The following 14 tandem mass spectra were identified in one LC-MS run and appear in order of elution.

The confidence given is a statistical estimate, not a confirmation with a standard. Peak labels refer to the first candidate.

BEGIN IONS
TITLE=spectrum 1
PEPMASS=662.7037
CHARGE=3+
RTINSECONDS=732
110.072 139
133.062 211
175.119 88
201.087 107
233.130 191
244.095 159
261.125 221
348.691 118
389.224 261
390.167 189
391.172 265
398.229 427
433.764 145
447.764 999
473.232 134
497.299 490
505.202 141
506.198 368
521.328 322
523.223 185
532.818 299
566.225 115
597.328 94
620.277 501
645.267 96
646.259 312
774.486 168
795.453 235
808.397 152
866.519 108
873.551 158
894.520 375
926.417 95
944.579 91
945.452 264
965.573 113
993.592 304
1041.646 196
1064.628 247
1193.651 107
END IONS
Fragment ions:
m/z 175.119: y1 +R
m/z 774.486: y7
m/z 873.551: y8 +V
m/z 944.579: y9 +A
m/z 1041.646: y10 +P
m/z 521.328: y10++
m/z 201.087: b2 +EA
m/z 808.397: b8
m/z 945.452: b9 +H
m/z 473.232: b9++
m/z 110.072: immonium H
Rank 1: EAPRPGEAHPAVTLSVAKR (90%)
Formula: C86H144N28O26
Explained intensity: 20%
Cleavages seen: 7 of 18
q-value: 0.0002
Order not shown by the fragments: E1-A2, P3-A8, T13-K18
Probable second peptide in the scan: RTSHITVVVAEN [z=2] - y1 133.062, b7 795.453, b8 894.520, b9 993.592, b10 1064.628

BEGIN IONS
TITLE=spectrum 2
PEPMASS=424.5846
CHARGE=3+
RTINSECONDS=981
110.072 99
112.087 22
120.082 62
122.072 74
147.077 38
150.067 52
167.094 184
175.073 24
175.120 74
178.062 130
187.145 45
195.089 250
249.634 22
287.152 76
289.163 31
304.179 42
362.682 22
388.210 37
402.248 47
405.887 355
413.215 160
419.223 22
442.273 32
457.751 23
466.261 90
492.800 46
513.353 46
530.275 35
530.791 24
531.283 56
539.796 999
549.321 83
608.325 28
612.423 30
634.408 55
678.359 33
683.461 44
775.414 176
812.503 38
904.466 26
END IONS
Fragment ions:
m/z 175.120: y1 +R
m/z 513.353: y4 +IKP
m/z 612.423: y5 +V
m/z 683.461: y6 +A
m/z 812.503: y7 +E
m/z 442.273: y8++ +A
m/z 492.800: y9++ +T
m/z 175.073: b2 +SS
m/z 549.321: b11++
m/z 147.077: a2
m/z 112.087: immonium R-NH3
Rank 1: SSLTAEAVIKPR (90%)
Formula: C55H98N16O18
Explained intensity: 13%
Cleavages seen: 8 of 11
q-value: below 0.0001
Order not shown by the fragments: I9-P11

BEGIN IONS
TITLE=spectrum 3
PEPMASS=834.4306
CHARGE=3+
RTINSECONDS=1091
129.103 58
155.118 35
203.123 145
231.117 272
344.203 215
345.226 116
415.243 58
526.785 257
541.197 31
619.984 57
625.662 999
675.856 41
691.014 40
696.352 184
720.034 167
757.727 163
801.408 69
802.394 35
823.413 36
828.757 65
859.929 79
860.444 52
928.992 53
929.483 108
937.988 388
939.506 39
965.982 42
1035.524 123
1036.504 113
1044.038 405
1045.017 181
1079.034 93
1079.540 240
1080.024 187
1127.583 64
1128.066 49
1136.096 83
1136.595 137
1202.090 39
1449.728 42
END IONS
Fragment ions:
m/z 345.226: y3 +LGR
m/z 526.785: y11++
m/z 937.988: y19++
m/z 1044.038: y21++ +PD
m/z 1079.540: y22++ +A
m/z 720.034: y22+++
m/z 1136.096: y23++ +L
m/z 757.727: y23+++
m/z 801.408: y24+++ +M
m/z 231.117: b2 +VM
m/z 344.203: b3 +L
m/z 415.243: b4 +A
m/z 1449.728: b14
m/z 802.394: b16++ +PG
m/z 1079.034: b22++
m/z 1035.524: y11-NH3
m/z 928.992: y19-H2O++
m/z 929.483: y19-NH3++
m/z 1127.583: y23-NH3++
m/z 203.123: a2
m/z 828.757: prec-NH3+++
m/z 1136.595: y23++ M+1
Rank 1: VMLAPDPSGQRPAEPGGAPGRDLGR (90%)
Formula: C105H173N35O34S
Explained intensity: 59%
Cleavages seen: 8 of 24
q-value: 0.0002
Order not shown by the fragments: P5-D6, P7-E14, P15-G16, G17-D22, L23-R25

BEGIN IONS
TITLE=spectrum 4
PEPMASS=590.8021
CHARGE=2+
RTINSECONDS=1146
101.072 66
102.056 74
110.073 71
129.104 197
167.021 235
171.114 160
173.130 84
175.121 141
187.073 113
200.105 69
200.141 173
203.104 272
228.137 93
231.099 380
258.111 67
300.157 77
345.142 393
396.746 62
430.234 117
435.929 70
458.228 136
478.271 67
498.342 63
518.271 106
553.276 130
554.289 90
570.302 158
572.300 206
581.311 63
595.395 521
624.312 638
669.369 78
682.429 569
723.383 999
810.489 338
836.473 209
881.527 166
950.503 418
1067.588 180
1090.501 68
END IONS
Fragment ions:
m/z 175.121: y1 +R
m/z 553.276: y4 +NYT
m/z 624.312: y5 +A
m/z 723.383: y6 +V
m/z 836.473: y7 +I
m/z 950.503: y8 +N
m/z 231.099: b2 +TE
m/z 345.142: b3 +N
m/z 458.228: b4 +I
m/z 203.104: a2
m/z 430.234: a4
m/z 200.141: internal NI-CO
m/z 228.137: internal NI
m/z 102.056: immonium E
Rank 1: TENIVANYTR (90%)
Formula: C50H81N15O18
Explained intensity: 51%
Cleavages seen: 6 of 9
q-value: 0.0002
Order not shown by the fragments: T1-E2, N7-T9
Probable second peptide in the scan: IGEAQSPPLIR [z=2] - b2 171.114, b3 300.157, y4 498.342, y5 595.395, y6 682.429, y7 810.489, y8 881.527, y10 1067.588

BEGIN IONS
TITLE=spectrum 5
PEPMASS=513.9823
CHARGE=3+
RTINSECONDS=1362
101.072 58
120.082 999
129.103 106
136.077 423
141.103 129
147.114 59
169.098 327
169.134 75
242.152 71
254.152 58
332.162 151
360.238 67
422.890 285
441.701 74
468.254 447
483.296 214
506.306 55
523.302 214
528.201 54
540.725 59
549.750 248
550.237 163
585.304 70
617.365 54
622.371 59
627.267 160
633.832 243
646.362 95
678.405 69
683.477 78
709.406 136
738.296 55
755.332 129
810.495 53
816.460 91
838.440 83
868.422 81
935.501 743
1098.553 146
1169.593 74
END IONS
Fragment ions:
m/z 147.114: y1 +K
m/z 617.365: y6
m/z 678.405: y12++
m/z 810.495: b7
m/z 129.103: y1-H2O
m/z 101.072: immonium Q
Rank 1: ALIRIDQIDVAGKK (90%)
Formula: C68H122N20O20
Explained intensity: 6%
Cleavages seen: 4 of 13
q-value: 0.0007
Order not shown by the fragments: A1-L2, I3-Q7, D9-K13
Probable second peptide in the scan: GAFPAYPESVYGKR [z=3] - y3 360.238, y4 523.302, y5 622.371, y7 838.440, y8 935.501, y9 1098.553, y10 1169.593

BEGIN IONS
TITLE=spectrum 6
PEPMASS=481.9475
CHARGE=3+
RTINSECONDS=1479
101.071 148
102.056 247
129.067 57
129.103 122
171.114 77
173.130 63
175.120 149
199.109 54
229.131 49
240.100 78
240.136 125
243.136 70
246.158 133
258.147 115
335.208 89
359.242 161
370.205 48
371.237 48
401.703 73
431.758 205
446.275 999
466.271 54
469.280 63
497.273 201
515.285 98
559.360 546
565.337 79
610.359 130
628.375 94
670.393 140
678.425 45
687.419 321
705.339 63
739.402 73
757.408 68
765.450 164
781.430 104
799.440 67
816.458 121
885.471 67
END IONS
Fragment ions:
m/z 175.120: y1 +R
m/z 246.158: y2 +A
m/z 359.242: y3 +L
m/z 446.275: y4 +S
m/z 559.360: y5 +L
m/z 687.419: y6 +Q
m/z 816.458: y7 +E
m/z 258.147: b2 +EK
m/z 515.285: b5 +SAV
m/z 628.375: b6 +L
m/z 757.408: b7 +E
m/z 885.471: b8 +Q
m/z 229.131: y2-NH3
m/z 670.393: y6-NH3
m/z 335.208: y6-H2O++
m/z 799.440: y7-NH3
m/z 240.136: b2-H2O
m/z 497.273: b5-H2O
m/z 610.359: b6-H2O
m/z 739.402: b7-H2O
m/z 370.205: b7-H2O++
m/z 102.056: a1
m/z 171.114: internal AV
m/z 243.136: internal LE
m/z 101.071: immonium Q
Rank 1: EKSAVLEQLSLAR (99%)
Formula: C62H110N18O21
Explained intensity: 77%
Cleavages seen: 9 of 12
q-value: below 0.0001
Order not shown by the fragments: E1-K2, S3-V5

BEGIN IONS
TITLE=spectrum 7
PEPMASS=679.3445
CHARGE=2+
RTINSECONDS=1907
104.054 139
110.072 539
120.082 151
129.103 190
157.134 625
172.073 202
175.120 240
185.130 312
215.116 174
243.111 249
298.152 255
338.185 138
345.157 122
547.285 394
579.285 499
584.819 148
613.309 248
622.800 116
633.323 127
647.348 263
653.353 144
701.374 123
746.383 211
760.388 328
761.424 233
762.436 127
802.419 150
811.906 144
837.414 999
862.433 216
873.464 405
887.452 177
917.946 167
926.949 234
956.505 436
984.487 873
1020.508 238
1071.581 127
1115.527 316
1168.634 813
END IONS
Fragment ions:
m/z 175.120: y1 +R
m/z 613.309: y5
m/z 760.388: y6 +F
m/z 873.464: y7 +L
m/z 1020.508: y8 +M[+15.9949]
m/z 579.285: y9++ +H
m/z 622.800: y10++ +S
m/z 338.185: b3 +LSH
m/z 298.152: y5-H2O++
m/z 956.505: y8-CH4SO
m/z 547.285: y9-CH4SO++
m/z 647.348: prec-CH4SO++
m/z 104.054: immonium M
m/z 110.072: immonium H
m/z 120.082: immonium F
Rank 1: LSHM[+15.9949]LFGFFSR (99%)
Formula: C64H92N16O15S
Explained intensity: 38%
Cleavages seen: 7 of 10
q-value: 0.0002
Order not shown by the fragments: G7-S10
Probable second peptide in the scan: GGGAMFGFEEISR [z=2] - b3 172.073, b4 243.111, y5 633.323, y7 837.414, y8 984.487, y9 1115.527

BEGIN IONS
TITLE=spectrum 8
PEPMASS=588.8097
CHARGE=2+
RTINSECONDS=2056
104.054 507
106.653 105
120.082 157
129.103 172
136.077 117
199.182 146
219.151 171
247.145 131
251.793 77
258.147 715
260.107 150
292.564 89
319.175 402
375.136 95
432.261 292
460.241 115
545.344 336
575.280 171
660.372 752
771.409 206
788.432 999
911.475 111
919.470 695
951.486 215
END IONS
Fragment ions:
m/z 319.175: y3 +SGR
m/z 432.261: y4 +L
m/z 545.344: y5 +L
m/z 660.372: y6 +D
m/z 788.432: y7 +Q
m/z 919.470: y8 +M
m/z 460.241: y8++
m/z 258.147: b3 +SGL
m/z 771.409: y7-NH3
m/z 260.107: internal MQ
m/z 375.136: internal MQD
m/z 104.054: immonium M
Rank 1: SGLMQDLLSGR (99%)
Formula: C48H85N15O17S
Explained intensity: 76%
Cleavages seen: 6 of 10
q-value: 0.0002
Order not shown by the fragments: S1-L3, S9-R11

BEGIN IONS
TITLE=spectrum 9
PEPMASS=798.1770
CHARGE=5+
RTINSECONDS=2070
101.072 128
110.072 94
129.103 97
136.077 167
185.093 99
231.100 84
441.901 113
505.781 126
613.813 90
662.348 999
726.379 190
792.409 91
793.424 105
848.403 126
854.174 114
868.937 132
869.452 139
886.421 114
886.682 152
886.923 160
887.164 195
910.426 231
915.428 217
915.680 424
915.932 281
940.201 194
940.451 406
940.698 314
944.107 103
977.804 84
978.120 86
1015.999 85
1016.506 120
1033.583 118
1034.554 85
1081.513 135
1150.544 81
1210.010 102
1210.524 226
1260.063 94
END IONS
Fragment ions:
m/z 505.781: y9++
m/z 613.813: y11++ +SE
m/z 662.348: y12++ +P
m/z 441.901: y12+++
m/z 726.379: y13++ +Q
m/z 868.937: y16++ +GEV
m/z 1015.999: y18++ +YM
m/z 1081.513: y19++ +M
m/z 886.421: y23+++
m/z 231.100: b2 +ET
m/z 1210.010: b21-H2O++
m/z 1210.524: b21-NH3++
m/z 1260.063: b22-NH3++
m/z 101.072: immonium Q
m/z 110.072: immonium H
m/z 136.077: immonium Y
m/z 1016.506: y18++ M+1
Rank 1: ETVDMRPVETTADGWHMYMGEVQPSEAGRFGFTVR (90%)
Formula: C173H260N48O55S3
Explained intensity: 43%
Cleavages seen: 9 of 34
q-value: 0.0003
Order not shown by the fragments: E1-T2, V3-A12, D13-H16, Y18-M19, G20-V22, S25-E26, A27-R35

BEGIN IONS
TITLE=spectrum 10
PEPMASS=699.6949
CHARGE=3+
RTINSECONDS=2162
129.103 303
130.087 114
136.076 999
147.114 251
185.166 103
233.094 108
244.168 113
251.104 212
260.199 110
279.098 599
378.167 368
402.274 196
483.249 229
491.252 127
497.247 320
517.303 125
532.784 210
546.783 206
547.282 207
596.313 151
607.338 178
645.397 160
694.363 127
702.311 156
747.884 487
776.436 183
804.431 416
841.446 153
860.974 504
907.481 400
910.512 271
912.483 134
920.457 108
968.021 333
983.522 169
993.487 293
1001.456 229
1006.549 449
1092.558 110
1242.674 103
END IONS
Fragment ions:
m/z 147.114: y1 +K
m/z 244.168: y2 +P
m/z 841.446: y7
m/z 912.483: y8 +A
m/z 983.522: y9 +A
m/z 702.311: b6
m/z 1001.456: b9 +IAD
m/z 129.103: y1-H2O
m/z 130.087: y1-NH3
m/z 136.076: immonium Y
Rank 1: KQSDENIADLAAYYASLPK (90%)
Formula: C93H145N23O32
Explained intensity: 26%
Cleavages seen: 7 of 18
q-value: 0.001
Order not shown by the fragments: K1-N6, I7-D9, Y13-L17

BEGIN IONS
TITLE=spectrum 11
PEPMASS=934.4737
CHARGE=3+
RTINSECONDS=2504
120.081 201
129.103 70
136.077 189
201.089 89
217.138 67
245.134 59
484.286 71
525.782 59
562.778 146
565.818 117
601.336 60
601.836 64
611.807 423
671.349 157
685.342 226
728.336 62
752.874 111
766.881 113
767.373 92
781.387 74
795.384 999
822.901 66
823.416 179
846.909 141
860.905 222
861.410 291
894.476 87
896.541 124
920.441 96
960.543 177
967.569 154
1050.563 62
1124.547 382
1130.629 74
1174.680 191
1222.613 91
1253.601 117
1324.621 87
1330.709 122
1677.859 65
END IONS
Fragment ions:
m/z 1124.547: y10
m/z 562.778: y10++
m/z 1253.601: y11 +E
m/z 1324.621: y12 +A
m/z 967.569: b9
m/z 484.286: b9++
m/z 1130.629: b10 +Y
m/z 565.818: b10++
m/z 601.336: b11++ +A
m/z 1330.709: b12 +E
m/z 1677.859: b15 +FAE
m/z 120.081: immonium F
m/z 136.077: immonium Y
m/z 601.836: b11++ M+1
Rank 1: RALLVVDEAYAEFAEPEAVYSTMAR (90%)
Formula: C125H193N31O40S
Explained intensity: 30%
Cleavages seen: 7 of 24
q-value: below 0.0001
Order not shown by the fragments: R1-A9, P16-R25

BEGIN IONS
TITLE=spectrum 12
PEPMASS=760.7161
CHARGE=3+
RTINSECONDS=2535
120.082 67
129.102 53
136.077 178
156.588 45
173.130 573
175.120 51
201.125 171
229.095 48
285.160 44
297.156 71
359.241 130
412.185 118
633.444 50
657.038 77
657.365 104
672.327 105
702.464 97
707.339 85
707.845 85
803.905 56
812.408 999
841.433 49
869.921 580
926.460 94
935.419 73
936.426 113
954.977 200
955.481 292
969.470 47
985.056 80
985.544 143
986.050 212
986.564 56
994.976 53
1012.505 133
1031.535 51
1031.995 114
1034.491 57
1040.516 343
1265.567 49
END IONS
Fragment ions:
m/z 175.120: y1 +R
m/z 359.241: y3 +AL
m/z 707.339: y12++
m/z 812.408: y14++ +PL
m/z 869.921: y15++ +D
m/z 926.460: y16++ +I
m/z 954.977: y17++ +G
m/z 1040.516: y19++ +GN
m/z 201.125: b2 +SL
m/z 1031.995: y19-NH3++
m/z 412.185: b5-NH3
m/z 173.130: a2
m/z 229.095: internal GNG
m/z 285.160: internal LGN
m/z 136.077: immonium Y
m/z 707.845: y12++ M+1
m/z 955.481: y17++ M+1
Rank 1: SLGNGIDPLAMMERYGTDALR (90%)
Formula: C96H158N28O32S2
Explained intensity: 69%
Cleavages seen: 8 of 20
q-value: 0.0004
Order not shown by the fragments: S1-L2, G3-N4, P8-L9, A10-D18, A19-L20

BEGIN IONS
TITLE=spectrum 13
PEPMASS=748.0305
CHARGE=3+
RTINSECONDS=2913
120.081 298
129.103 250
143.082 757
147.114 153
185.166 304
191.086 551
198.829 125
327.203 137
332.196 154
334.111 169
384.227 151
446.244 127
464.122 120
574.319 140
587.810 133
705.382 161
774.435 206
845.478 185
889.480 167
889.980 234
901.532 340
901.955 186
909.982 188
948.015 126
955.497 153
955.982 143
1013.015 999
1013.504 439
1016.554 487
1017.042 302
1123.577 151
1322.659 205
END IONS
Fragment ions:
m/z 147.114: y1 +K
m/z 332.196: y3 +QG
m/z 574.319: y5 +LE
m/z 774.435: y7 +SL
m/z 845.478: y8 +A
m/z 1123.577: y10 +MF
m/z 889.480: y15++
m/z 334.111: b3 +SMD
m/z 129.103: y1-H2O
m/z 191.086: a2
m/z 120.081: immonium F
m/z 889.980: y15++ M+1
Rank 1: SMDMEQLRQMFASLLEQGK (90%)
Formula: C94H156N26O31S3
Explained intensity: 32%
Cleavages seen: 8 of 18
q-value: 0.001
Order not shown by the fragments: S1-D3, E5-Q9, M10-F11, S13-L14, L15-E16, Q17-G18

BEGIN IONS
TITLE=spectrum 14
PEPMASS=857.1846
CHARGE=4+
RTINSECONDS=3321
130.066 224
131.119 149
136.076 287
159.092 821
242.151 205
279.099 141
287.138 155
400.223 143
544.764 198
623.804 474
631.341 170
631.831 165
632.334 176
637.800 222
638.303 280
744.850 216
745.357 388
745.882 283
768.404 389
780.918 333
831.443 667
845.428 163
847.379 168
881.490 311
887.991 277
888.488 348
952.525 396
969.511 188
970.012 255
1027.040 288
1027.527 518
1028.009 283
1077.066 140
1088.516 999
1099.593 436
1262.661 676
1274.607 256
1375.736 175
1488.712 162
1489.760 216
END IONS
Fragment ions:
m/z 631.341: y5
m/z 768.404: y6 +H
m/z 881.490: y7 +L
m/z 952.525: y8 +A
m/z 1099.593: y9 +F
m/z 1262.661: y10 +Y
m/z 631.831: y10++
m/z 1375.736: y11 +I
m/z 1489.760: y12 +N
m/z 780.918: y13++ +A
m/z 831.443: y14++ +T
m/z 887.991: y15++ +L
m/z 969.511: y16++ +Y
m/z 1027.040: y17++ +D
m/z 242.151: b2 +IQ
m/z 845.428: b7
m/z 1088.516: b10 +AGD
m/z 544.764: b10++
m/z 1274.607: b11 +W
m/z 637.800: b11++
m/z 1488.712: b13 +VD
m/z 744.850: b13++
m/z 279.099: internal DY
m/z 287.138: internal TAN
m/z 400.223: internal LTAN
m/z 136.076: immonium Y
m/z 159.092: immonium W
m/z 632.334: y10++ M+1
m/z 638.303: b11++ M+1
m/z 745.357: b13++ M+1
m/z 888.488: y15++ M+1
m/z 970.012: y16++ M+1
Rank 1: IQGQRFDAGDWVDYLTANIYFALHDEVLR (99%)
Formula: C157H229N41O46
Explained intensity: 82%
Cleavages seen: 17 of 28
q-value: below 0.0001
Order not shown by the fragments: I1-Q2, G3-D7, A8-D10, D25-R29

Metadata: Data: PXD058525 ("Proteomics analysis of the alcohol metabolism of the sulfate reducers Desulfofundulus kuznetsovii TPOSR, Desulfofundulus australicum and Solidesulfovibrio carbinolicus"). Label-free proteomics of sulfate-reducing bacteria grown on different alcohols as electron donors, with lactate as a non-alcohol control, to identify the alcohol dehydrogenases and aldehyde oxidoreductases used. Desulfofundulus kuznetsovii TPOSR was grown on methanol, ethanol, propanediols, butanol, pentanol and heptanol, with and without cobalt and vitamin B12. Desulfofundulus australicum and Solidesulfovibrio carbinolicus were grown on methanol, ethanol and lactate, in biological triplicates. Cleavage enzyme: trypsin. The fragmentation method was HCD, and the measurements were made on Orbitrap Exploris 480.